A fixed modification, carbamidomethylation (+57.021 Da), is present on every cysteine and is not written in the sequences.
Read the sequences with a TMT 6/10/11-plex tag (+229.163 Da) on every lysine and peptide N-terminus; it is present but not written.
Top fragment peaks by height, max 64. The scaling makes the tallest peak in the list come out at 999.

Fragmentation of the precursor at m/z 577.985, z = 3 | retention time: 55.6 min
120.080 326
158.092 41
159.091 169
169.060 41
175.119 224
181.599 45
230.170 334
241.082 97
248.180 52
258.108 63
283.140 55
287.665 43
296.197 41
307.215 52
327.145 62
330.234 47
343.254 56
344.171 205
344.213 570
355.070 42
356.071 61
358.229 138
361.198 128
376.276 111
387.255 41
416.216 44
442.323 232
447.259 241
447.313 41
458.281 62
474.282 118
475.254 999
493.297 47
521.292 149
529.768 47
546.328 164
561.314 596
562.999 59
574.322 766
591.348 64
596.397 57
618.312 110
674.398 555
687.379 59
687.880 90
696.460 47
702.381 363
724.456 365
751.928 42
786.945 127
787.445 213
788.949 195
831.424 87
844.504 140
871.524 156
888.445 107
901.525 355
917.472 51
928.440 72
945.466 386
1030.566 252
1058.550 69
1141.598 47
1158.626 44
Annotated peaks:
  175.119 y1
  361.198 y2
  474.282 y3
  561.314 y4
  674.398 y5
  844.504 y7
  901.525 y8
  1030.566 y9
  1158.626 y10
  344.213 b1
  475.254 b2
  574.322 b3
  702.381 b4
  831.424 b5
  888.445 b6
  945.466 b7
  1058.550 b8
  158.092 y1-NH3
  344.171 y2-NH3
  1141.598 y10-NH3
  928.440 b7-NH3
  447.259 a2
  546.328 a3
  917.472 a7
  258.108 internal-QE
  159.091 Imm-W
  230.170 intact tag
Suggested sequence: NMVQEGGLLSLWR
Certainty: confident
Other possibilities: none found
Modified residues: only the fixed ones
Molecular formula: C74[13C]4H127N20[15N]O21S
Matched intensity: 67%
Bonds covered: 12 of 12
Source protein: Mitochondrial adenyl nucleotide antiporter SLC25A23 (Slc25a23, M0R4V4)
Position in protein: 230-242
Taxon: Rattus norvegicus
Observed mass: 1730.933 Da

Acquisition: Derived from Rattus norvegicus. The sample: material: whole brain. The digestion used trypsin. MS2 spectra: HCD, acquired on Orbitrap Fusion.